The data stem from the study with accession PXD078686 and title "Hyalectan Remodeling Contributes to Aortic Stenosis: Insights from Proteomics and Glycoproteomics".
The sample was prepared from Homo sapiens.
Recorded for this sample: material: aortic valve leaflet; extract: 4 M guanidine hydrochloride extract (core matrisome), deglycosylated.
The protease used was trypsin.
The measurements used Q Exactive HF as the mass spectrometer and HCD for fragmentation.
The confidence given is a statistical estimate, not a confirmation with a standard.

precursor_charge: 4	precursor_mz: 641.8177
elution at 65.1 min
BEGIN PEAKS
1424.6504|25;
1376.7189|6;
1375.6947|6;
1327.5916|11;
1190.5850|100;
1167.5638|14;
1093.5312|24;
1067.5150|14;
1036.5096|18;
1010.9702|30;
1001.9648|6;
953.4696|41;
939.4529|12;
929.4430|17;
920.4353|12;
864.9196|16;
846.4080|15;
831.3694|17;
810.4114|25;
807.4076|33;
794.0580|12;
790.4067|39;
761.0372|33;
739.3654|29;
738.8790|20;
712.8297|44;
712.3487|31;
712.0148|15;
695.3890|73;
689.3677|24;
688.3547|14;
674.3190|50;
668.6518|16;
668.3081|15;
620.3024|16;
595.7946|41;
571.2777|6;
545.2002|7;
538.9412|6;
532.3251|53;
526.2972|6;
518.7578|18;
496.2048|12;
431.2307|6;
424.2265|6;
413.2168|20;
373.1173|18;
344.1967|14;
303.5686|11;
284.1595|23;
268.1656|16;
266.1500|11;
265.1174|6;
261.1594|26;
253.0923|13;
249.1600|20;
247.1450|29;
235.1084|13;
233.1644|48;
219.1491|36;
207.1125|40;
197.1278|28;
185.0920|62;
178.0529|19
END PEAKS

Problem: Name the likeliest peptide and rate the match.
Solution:
1. SPVFLYEDHTGKPGPEDYPLFR (confident, 99%)

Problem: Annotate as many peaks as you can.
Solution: y4 = 532.3251, y5 +Y = 695.3890, y6 +D = 810.4114, y7 +E = 939.4529, y8 +P = 1036.5096, y8 2+ = 518.7578, y9 +G = 1093.5312, y10 +P = 1190.5850, y10 2+ = 595.7946, y12 +GK = 1375.6947, y12 2+ = 688.3547, y13 2+ +T = 738.8790, y14 2+ +H = 807.4076, y15 2+ +D = 864.9196, y16 2+ +E = 929.4430, y17 2+ +Y = 1010.9702, y17 3+ = 674.3190, y18 2+ +L = 1067.5150, y18 3+ = 712.0148, y19 3+ +F = 761.0372, y20 3+ +V = 794.0580, b2 +SP = 185.0920, b3 +V = 284.1595, b4 +F = 431.2307, y16-H2O 2+ = 920.4353, y17-H2O 2+ = 1001.9648, b3-H2O = 266.1500, b4-H2O = 413.2168, b5-H2O = 526.2972, b6-H2O = 689.3677, internal PV = 197.1278, internal VF-CO = 219.1491, internal FL-CO = 233.1644, internal VF = 247.1450, internal DH = 253.0923, internal FL = 261.1594, internal PVF = 344.1967, internal FLY = 424.2265, internal PGPED = 496.2048, internal YEDH = 545.2002, y18 3+ isotope = 712.3487